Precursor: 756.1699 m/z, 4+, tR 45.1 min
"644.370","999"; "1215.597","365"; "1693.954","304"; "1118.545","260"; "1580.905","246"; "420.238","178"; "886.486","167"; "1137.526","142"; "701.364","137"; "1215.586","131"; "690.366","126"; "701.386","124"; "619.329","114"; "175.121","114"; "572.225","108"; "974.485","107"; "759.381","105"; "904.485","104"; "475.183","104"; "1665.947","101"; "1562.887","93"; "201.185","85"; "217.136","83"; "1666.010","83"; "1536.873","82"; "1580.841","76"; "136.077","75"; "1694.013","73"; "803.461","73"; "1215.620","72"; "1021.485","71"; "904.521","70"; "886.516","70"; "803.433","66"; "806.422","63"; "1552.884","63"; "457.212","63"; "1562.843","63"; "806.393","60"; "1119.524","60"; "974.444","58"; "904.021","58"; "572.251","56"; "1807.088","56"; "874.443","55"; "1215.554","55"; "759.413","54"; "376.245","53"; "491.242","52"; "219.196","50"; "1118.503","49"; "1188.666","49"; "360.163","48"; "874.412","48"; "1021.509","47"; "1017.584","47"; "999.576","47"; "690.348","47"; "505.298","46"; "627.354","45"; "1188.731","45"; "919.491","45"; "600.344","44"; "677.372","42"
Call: [iTRAQ8plex]-DGTVELLRPPPTIIPPFDDPTTGLR
Probability correct: 0.99
Elemental formula: C130[13C]7H221N34[15N]O41
Mass error: +0.5 ppm
Share of listed intensity explained: 50%
Bonds covered: 14 of 24
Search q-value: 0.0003
From protein: Alpha/beta hydrolase fold-3 domain-containing protein (Ahy_B04g072611, A0A444ZNF3)
Protein positions: 22-46
Species: Arachis hypogaea
Observed mass: 3020.650 Da
Residues the ladder does not order: G2-V4, L7-R8, P9-T12, P20-L24
Marked peaks: 175.12: y1; 420.24: b1; 475.18: int(PFDD); 627.35: y6-NH3; 644.37: y6; 677.37: b4; 759.41: y7; 806.42: b5; 874.41: y8; 904.02: b14++; 904.52: b14++ isotope; 919.49: b6; 1021.49: y9; 1118.55: y10; 1188.67: b8; 1215.60: y11; 1552.88: a12; 1562.89: b12-H2O; 1580.91: b12; 1693.95: b13; 1807.09: b14

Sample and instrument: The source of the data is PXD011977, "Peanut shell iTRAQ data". Taxonomy: Arachis hypogaea. Sample conditions: run type: fraction series; material: shell; extract: high-pH reversed-phase peptide fraction; itraq channels: mixed treatment conditions. The protease used was trypsin. The peptides were measured on TripleTOF 5600.